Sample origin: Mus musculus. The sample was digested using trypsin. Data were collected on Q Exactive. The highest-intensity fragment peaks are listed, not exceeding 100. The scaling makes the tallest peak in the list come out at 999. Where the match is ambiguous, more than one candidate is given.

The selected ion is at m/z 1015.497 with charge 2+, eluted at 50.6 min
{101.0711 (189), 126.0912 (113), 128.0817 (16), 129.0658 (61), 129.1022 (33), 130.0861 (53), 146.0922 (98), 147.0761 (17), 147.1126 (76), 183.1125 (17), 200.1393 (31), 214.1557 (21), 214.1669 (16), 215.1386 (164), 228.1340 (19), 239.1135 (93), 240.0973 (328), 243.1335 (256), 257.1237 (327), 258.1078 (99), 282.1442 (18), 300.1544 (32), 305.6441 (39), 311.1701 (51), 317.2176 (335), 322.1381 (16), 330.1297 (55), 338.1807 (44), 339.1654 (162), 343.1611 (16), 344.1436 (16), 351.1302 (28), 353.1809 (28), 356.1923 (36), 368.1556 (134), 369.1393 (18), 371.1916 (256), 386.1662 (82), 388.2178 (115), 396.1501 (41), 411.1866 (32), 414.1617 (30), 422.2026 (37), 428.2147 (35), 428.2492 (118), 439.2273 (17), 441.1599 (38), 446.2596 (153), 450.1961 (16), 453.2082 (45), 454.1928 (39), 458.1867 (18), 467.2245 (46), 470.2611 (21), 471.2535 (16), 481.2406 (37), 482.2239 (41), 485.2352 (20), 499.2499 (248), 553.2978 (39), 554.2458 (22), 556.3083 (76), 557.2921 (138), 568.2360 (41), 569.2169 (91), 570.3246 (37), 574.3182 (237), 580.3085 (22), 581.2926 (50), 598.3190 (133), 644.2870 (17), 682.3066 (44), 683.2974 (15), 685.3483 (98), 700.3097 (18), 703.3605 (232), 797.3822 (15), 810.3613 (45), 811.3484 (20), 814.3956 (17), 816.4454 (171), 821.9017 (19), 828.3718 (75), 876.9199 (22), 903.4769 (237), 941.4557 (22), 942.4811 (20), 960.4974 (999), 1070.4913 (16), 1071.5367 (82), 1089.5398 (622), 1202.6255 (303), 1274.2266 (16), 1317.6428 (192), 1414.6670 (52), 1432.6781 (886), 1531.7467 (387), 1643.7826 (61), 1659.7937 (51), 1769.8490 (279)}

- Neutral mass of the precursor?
  2028.979 Da; that is (m/z − 1.00728) times 2.

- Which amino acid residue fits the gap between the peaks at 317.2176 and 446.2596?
  The spacing comes out at 129.0420. That corresponds to glutamate (E), residue mass 129.0426.

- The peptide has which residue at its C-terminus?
  Residue: lysine (K).

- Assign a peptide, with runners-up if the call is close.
  LEQQVDDLEGSLEQEK(+42.01)K
Conf.: secure

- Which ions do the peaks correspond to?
  imm(Q) = 101.07 | imm(K(ac)-17) = 126.09 | y1-18 = 129.10 | y1-17 = 130.09 | y1 = 147.11 | QV-28 internal = 200.14 | a2 = 215.14 | QV internal = 228.13 | EQ-18 internal = 240.10 | b2 = 243.13 | QQ internal = 257.12 | EQ internal = 258.11 | EK(+42.01)-18 internal = 282.14 | EK(+42.01) internal = 300.15 | y2 = 317.22 | VDD internal = 330.13 | QVD internal = 343.16 | DDL internal = 344.14 | b3-18 = 353.18 | QQV internal = 356.19 | EQQ-18 internal = 368.16 | b3 = 371.19 | EQQ internal = 386.17 | QEK(+42.01) internal = 428.21 | y3-18 = 428.25 | y3 = 446.26 | QVDD internal = 458.19 | a4 = 471.25 | b4-18 = 481.24 | b4-17 = 482.22 | EQQV internal = 485.24 | b4 = 499.25 | y4-18 = 556.31 | y4-17 = 557.29 | a5 = 570.32 | y4 = 574.32 | b5-18 = 580.31 | b5-17 = 581.29 | b5 = 598.32 | y5-18 = 685.35 | y5 = 703.36 | b7-18 = 810.36 | b7-17 = 811.35 | y6 = 816.45 | b7 = 828.37 | y7 = 903.48 | b8 = 941.46 | y8-18 = 942.48 | y8 = 960.50 | b9 = 1070.49 | y9-18 = 1071.54 | y9 = 1089.54 | y10 = 1202.63 | y11 = 1317.64 | y12-18 = 1414.67 | y12 = 1432.68 | y13 = 1531.75 | y14 = 1659.79 | y15-18 = 1769.85

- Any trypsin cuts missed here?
  None present.

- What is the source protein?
  Myosin-2 (Myh2, G3UW82), residues 1034 to 1050; number of other genes with the same peptide: 5.